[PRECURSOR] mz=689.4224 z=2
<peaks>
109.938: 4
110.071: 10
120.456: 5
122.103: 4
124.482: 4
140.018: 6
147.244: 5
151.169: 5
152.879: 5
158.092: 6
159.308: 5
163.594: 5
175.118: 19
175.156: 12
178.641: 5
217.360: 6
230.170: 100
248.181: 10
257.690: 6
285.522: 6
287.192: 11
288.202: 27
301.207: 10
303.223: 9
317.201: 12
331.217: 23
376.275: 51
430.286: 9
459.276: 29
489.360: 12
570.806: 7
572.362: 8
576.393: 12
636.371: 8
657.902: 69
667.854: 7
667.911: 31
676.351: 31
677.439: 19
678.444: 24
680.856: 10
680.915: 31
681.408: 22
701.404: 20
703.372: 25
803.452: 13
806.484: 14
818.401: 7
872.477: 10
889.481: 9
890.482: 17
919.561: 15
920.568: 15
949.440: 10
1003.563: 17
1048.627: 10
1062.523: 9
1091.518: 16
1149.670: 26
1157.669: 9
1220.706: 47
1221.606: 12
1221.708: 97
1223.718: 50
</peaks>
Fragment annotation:
  376.275 y1
  489.360 y2
  576.393 y3
  677.439 y4
  806.484 y5
  919.561 y6
  331.217 b1
  459.276 b2
  572.362 b3
  701.404 b4
  889.481 b6
  303.223 a1
  680.915 prec-NH3(2+)
  230.170 intact tag
  920.568 y6 13C
Candidate peptides:
* (+229.16)-TQLETSLK(+229.16) (99%)
Formula: C55[13C]8H110N12[15N]2O19
Mass error: +1.6 ppm
Bond coverage: 7 of 7
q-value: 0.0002
From protein: NADP-dependent oxidoreductase domain-containing protein (A0ABI7ZPU9)
Location: 95-102
Taxon: Felis catus

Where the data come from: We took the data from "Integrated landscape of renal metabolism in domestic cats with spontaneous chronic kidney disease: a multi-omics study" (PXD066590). Sample species: Felis catus. Conditions of this sample: material: kidney cortex. The protein sample was treated with trypsin for digestion. MS instrument: Orbitrap Fusion Lumos.